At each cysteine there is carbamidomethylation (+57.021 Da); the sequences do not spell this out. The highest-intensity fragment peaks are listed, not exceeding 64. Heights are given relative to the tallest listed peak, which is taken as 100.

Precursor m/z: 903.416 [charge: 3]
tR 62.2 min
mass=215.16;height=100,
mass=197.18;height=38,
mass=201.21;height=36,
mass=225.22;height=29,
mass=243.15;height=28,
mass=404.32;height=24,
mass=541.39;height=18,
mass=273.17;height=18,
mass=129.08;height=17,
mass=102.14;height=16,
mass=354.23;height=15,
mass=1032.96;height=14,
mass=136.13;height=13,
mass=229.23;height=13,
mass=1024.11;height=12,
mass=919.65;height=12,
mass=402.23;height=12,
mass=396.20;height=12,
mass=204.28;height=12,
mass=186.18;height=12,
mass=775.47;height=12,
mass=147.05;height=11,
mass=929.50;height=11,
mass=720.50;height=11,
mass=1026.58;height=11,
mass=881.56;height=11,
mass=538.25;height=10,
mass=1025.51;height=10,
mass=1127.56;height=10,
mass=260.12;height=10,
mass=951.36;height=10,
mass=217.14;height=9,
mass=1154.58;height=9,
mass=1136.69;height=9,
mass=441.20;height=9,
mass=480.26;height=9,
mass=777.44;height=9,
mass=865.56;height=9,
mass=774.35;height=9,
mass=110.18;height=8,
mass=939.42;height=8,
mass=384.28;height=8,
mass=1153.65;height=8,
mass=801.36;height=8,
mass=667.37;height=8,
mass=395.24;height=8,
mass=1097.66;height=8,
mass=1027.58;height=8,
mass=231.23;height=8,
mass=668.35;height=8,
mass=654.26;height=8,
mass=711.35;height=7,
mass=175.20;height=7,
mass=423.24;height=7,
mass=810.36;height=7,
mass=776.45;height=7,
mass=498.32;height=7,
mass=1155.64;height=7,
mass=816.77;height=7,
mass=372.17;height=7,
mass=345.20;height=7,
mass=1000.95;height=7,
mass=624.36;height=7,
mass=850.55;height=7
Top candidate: ELESGQYSDGDKHAFDQM(ox)LHSLGK
Assignment confidence: 0.99
Explained intensity: 50% | Bond coverage: 11 of 23 | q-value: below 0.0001 | Observed mass: 2707.226 Da
Assigned peaks: 102.14: a1, 110.18: Imm-H, 129.08: y1-H2O, 136.13: Imm-Y, 147.05: y1, 186.18: y2-H2O, 204.28: y2, 215.16: a2, 225.22: b2-H2O, 243.15: b2, 354.23: b3-H2O, 372.17: b3, 404.32: y4, 441.20: b4-H2O, 498.32: b5-H2O, 541.39: y5, 801.36: y7, 850.55: y15^2, 881.56: b16-H2O^2, 929.50: y8, 951.36: y17^2, 1024.11: y18-H2O^2, 1026.58: y9-H2O, 1032.96: y18^2

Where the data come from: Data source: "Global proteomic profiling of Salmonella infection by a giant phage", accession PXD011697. Sample: Salmonella phage SPN3US. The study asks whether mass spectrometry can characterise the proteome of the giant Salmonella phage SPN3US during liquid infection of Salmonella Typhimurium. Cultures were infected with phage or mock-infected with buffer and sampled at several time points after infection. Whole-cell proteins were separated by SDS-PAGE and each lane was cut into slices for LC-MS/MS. The sample: material: cells; medium: M9CA medium with glucose. Digestion: trypsin. Measured on Orbitrap Fusion Lumos. Low-resolution MS/MS; allow 0.5 m/z on fragment masses.